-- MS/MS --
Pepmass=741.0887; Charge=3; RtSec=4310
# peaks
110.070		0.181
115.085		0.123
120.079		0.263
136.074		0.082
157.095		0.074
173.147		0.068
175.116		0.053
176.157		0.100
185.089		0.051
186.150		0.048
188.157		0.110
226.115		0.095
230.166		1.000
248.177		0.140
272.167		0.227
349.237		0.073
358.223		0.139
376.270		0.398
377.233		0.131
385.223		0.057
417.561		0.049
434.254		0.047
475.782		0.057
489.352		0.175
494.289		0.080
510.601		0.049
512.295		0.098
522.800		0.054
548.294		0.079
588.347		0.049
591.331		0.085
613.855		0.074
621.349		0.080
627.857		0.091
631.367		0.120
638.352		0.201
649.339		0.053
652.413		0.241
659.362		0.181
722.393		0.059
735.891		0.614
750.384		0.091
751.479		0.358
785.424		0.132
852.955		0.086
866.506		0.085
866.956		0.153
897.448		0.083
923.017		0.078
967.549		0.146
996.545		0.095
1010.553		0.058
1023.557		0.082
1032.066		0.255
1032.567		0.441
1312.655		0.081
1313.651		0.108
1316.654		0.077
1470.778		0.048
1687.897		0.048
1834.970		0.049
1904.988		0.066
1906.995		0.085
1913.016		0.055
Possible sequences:
- [TMT6plex]-FGNTTFK[TMT6plex]TDVYLK[TMT6plex] (secure)
Elemental formula: C96[13C]12H168N19[15N]3O27 | Calculated monoisotopic mass: 2220.2763 Da | Precursor error: -14.4 ppm | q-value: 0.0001 | Protein: C2 domain-containing protein 5 (C2cd5, Q7TPS5) | Order taken from the database: none
Fragment matches: 120.08 imm. F | 136.07 imm. Y | 230.17 tag ion | 349.24 a1 | 376.27 y1 | 377.23 b1 | 434.25 b2 | 489.35 y2 | 548.29 b3 | 621.35 a4 | 627.86 b7++ | 649.34 b4 | 652.41 y3 | 722.39 a5 | 735.89 b9++ | 750.38 b5 | 751.48 y4 | 785.42 b10++ | 866.51 y5 | 866.96 b11++ | 897.45 b6 | 923.02 y12++ | 967.55 y6 | 1470.78 b9

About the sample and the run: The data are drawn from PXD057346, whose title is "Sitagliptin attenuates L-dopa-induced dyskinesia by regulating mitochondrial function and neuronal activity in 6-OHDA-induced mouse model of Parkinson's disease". The sample derives from Mus musculus. Conditions of this sample: run type: fraction series; material: striatum; mixed conditions: vehicle + L-dopa and sitagliptin + L-dopa; fraction: fraction 01. The sample was digested using trypsin. Fragmentation was carried out by HCD, with Orbitrap Exploris 240 as the instrument.